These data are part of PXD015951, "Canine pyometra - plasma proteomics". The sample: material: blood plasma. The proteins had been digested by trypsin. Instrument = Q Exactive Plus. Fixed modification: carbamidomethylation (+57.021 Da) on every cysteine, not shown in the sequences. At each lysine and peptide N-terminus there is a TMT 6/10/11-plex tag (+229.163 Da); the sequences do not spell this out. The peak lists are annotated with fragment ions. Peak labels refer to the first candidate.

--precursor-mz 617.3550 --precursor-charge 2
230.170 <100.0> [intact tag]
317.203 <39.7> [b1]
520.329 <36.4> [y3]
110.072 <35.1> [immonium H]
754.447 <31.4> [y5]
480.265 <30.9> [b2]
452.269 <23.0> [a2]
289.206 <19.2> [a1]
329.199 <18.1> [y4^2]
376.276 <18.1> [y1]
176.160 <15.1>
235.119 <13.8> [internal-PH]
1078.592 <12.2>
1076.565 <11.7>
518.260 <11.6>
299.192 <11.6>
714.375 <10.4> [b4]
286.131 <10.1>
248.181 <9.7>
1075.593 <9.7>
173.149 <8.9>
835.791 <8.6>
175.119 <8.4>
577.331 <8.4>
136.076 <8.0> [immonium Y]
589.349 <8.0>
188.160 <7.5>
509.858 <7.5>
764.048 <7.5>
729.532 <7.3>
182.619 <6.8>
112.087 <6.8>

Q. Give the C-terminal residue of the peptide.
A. Lysine (K).

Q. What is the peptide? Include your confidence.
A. SYPHGSK
Match probability: 95%

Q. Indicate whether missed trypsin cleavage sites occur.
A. Zero.

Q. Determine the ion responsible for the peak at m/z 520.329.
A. At m/z 520.329 the ion is y3, which denotes the last 3 residues (GSK), charge 1+.

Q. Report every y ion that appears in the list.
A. y1, y3, y4 and y5.

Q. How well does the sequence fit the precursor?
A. The m/z calculates to 617.3532, so the error is +2.9 ppm.